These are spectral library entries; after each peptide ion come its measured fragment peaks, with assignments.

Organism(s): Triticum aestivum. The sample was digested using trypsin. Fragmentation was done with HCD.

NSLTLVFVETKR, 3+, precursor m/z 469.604
110.071	53	?
115.051	10	?
120.081	100	Imm-F
127.087	8	?
129.066	11	?
129.102	68	?
130.087	19	?
136.076	29	?
143.118	16	?
147.113	32	?
155.082	33	?
157.061	15	?
157.134	48	?
159.093	12	?
169.134	8	?
173.129	18	?
174.088	23	a2
175.120	39	y1
183.114	8	?
185.129	14	?
185.165	15	?
186.125	11	?
187.145	58	?
197.130	14	?
201.123	28	?
202.083	10	b2
204.134	24	?
211.108	8	?
213.161	10	?
215.140	43	?
217.138	9	?
219.150	22	?
221.129	8	?
225.784	9	?
237.125	8	?
254.150	10	?
258.151	9	y4-18^2
275.173	16	?
284.162	14	?
297.156	8	b3-18
310.214	8	?
357.254	11	?
367.684	16	?
390.224	16	y6^2
404.260	13	y3
424.227	12	?
439.761	18	y7^2
489.256	10	?
501.266	8	?
533.303	42	y4
560.340	12	?
568.811	10	?
632.372	50	y5
636.327	13	?
673.429	9	?
749.418	7	?
752.406	16	?
753.405	35	?
779.442	88	y6
839.432	7	?
878.505	38	y7
880.507	8	?
991.590	10	y8
992.613	7	?
Chance of being right: 0.99